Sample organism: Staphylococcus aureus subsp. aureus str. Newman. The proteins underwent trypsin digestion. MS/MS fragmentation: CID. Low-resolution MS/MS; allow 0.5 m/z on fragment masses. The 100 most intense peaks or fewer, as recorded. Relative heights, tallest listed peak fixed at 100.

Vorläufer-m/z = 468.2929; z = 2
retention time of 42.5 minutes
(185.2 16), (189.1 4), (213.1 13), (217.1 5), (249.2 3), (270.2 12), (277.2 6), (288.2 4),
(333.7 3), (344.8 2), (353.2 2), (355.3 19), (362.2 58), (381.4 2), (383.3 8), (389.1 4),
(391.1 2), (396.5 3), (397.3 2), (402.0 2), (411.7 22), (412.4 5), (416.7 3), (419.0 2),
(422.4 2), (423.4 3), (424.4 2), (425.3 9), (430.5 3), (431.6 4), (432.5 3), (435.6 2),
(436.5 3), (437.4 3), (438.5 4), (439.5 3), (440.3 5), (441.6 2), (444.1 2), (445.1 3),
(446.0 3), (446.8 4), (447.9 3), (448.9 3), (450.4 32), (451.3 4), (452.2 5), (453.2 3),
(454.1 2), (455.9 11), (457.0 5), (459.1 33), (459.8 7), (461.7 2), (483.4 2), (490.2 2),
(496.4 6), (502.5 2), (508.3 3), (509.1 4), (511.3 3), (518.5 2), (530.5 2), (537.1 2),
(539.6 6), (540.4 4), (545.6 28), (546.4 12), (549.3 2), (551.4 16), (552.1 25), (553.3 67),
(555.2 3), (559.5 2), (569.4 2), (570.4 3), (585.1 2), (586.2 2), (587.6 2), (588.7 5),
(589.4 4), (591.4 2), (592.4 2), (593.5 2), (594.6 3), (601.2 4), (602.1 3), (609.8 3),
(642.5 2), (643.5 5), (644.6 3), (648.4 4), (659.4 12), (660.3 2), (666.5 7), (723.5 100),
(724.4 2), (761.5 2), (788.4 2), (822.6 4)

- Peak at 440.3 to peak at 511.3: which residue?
  The interval measures 71.0 and matches alanine (A), residue mass 71.0.

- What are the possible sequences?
  IVGIGAHLR
Confidence: very strong

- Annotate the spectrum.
    288.2 y2
  425.3 y3
  496.4 y4
  553.3 y5
  666.5 y6
  723.5 y7
  362.2 y7++
  822.6 y8
  411.7 y8++
  213.1 b2
  270.2 b3
  383.3 b4
  440.3 b5
  511.3 b6
  648.4 b7
  761.5 b8
  422.4 b5-H2O
  185.2 a2
  355.3 a4
  459.1 prec-H2O++
  724.4 y7 isotope

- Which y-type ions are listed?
  y2, y3, y4, y5, y6, y7 and y8.